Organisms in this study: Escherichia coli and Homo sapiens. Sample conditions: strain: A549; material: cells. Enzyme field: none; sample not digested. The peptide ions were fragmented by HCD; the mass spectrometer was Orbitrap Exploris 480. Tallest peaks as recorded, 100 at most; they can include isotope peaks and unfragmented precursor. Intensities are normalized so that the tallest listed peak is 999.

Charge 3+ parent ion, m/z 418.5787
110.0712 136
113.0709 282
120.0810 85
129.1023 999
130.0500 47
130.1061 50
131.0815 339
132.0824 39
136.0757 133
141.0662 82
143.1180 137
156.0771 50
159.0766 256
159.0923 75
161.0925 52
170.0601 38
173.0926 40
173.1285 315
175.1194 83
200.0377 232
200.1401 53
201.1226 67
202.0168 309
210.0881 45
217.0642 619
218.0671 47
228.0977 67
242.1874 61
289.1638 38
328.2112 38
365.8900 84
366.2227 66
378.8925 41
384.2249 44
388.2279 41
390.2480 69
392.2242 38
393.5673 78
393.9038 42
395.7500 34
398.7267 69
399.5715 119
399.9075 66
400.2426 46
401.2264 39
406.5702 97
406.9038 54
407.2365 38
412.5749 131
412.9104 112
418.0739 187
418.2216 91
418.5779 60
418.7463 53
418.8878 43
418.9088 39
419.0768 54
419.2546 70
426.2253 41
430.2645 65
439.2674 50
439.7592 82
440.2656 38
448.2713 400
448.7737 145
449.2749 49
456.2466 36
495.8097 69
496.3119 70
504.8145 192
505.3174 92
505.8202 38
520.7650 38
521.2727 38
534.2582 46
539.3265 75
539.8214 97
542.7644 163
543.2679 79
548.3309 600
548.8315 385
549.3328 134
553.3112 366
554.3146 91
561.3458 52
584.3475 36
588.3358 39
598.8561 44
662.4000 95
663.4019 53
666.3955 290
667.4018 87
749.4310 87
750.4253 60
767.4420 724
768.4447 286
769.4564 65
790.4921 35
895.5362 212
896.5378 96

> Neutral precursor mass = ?
From (m/z − 1.00728) × 3 we get 1252.714 Da.

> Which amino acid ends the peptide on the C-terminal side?
Serine [S].

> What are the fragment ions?
y3 (390.25), y4 (553.31), y5 (666.40), y6 (767.44), y6^2+ (384.22), y7 (895.54), y7^2+ (448.27), y8^2+ (504.81), y9^2+ (548.33), y9^3+ (365.89), y10^2+ (598.86), y10^3+ (399.57), b2 (159.08), b6 (588.34), y6-H2O (749.43), y7-H2O^2+ (439.27), y7-NH3^2+ (439.76), y8-H2O^2+ (495.81), y9-H2O^2+ (539.33), y9-NH3^2+ (539.82), b2-H2O (141.07), b3-H2O (228.10), a2 (131.08), parent-H2O^3+ (412.57), parent^3+ (418.58), internal SL-CO (173.13), internal SL (201.12), internal LK (242.19), internal TSLK (430.26), imm(Y) (136.08), y9^3+ M+1 (366.22), y10^3+ M+1 (399.91), y10^3+ M+2 (400.24), parent-H2O^3+ M+1 (412.91), parent^3+ M+1 (418.91), y7^2+ M+1 (448.77), y7^2+ M+2 (449.27), y8-H2O^2+ M+1 (496.31), y8^2+ M+1 (505.32), y8^2+ M+2 (505.82), y9^2+ M+1 (548.83), y9^2+ M+2 (549.33), y4 M+1 (554.31), y5 M+1 (667.40), y6 M+1 (768.44), y7 M+1 (896.54)

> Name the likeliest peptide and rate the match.
GTSLKTLYRKS (prob. 99%)